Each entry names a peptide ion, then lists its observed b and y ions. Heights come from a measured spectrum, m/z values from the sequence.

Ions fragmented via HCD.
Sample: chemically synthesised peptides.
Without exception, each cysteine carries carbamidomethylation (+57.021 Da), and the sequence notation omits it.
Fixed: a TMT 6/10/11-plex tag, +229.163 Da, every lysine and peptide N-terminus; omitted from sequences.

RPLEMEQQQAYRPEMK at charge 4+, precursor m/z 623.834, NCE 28
193.64 7 b1 2+
298.71 7 b3 2+
363.23 47 b4 2+
367.21 25 y4 2+
376.28 14 y1
386.27 7 b1
428.75 12 b5 2+
445.26 11 y5 2+
493.27 60 b6 2+
507.32 26 y2
526.79 23 y6 2+
557.30 33 b7 2+
562.31 35 y7 2+
587.31 100 b12 3+
621.33 33 b8 2+
626.34 60 y8 2+
636.36 5 y3
662.67 44 b14 3+
685.36 30 b9 2+
690.37 46 y9 2+
706.35 7 b15 3+
720.88 28 b10 2+
733.41 72 y4
754.40 53 y10 2+
802.41 11 b11 2+
818.92 21 y11 2+
884.44 23 y12 2+
985.53 5 b6

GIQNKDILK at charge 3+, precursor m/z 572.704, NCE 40
287.19 27 b1
376.28 73 y1
400.28 22 b2
489.36 37 y2
528.33 19 b3
537.87 8 y5 2+
557.83 100 b6 2+
594.89 10 y6 2+
602.44 50 y3
614.38 26 b7 2+
642.38 12 b4
658.92 13 y7 2+
670.92 15 b8 2+
715.46 6 y8 2+
717.47 20 y4
1114.66 9 b6
1188.77 3 y6

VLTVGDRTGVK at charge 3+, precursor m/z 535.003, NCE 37
317.21 2 y4 2+
329.24 57 b1
376.28 74 y1
395.26 100 y5 2+
442.32 35 b2
452.77 4 y6 2+
475.34 22 y2
481.29 7 y7 2+
485.80 32 b7 2+
530.82 10 y8 2+
532.37 67 y3
536.32 3 b8 2+
543.37 56 b3
564.83 4 b9 2+
581.34 24 y9 2+
614.37 11 b10 2+
633.41 66 y4
637.89 75 y10 2+
642.44 26 b4
699.46 15 b5
789.51 3 y5
814.49 54 b6
961.56 5 y7
1060.63 4 y8
1161.68 5 y9
1274.76 5 y10

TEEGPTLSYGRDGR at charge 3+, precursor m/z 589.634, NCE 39
175.12 8 y1
232.14 100 y2
280.65 2 y5 2+
331.22 6 b1
347.17 6 y3
362.18 4 y6 2+
405.70 4 y7 2+
460.26 12 b2
462.24 4 y8 2+
560.29 3 y5
589.30 28 b3
589.80 21 y11 2+
646.32 33 b4
654.32 7 y12 2+
710.87 3 b11 2+
718.84 4 y13 2+
723.35 2 y6
768.38 32 b12 2+
796.89 6 b13 2+
810.39 4 y7
844.42 11 b6
957.51 2 b7
1044.54 1 b8

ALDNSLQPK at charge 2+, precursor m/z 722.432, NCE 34
301.21 25 b1
376.28 9 y1
414.29 12 b2
473.33 100 y2
529.32 37 b3
601.39 9 y3
643.36 8 b4
730.39 16 b5
801.50 4 y5
843.48 13 b6
915.55 11 y6
971.54 24 b7
1030.57 3 y7
1143.66 2 y8

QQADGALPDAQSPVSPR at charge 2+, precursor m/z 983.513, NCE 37
175.12 14 y1
272.17 21 y2
358.23 60 b1
359.20 9 y3
486.29 38 b2
555.32 24 y5
557.32 13 b3
642.36 11 y6
672.35 45 b4
729.37 33 b5
770.42 5 y7
800.41 56 b6
841.45 100 y8
913.49 34 b7
956.48 3 y9
1053.53 23 y10
1125.57 11 b9
1166.62 7 y11
1196.61 4 b10
1237.65 2 y12
1294.68 44 y13
1324.67 2 b11
1409.70 6 y14
1411.70 1 b12
1480.74 6 y15
1608.80 3 y16
1791.91 2 b16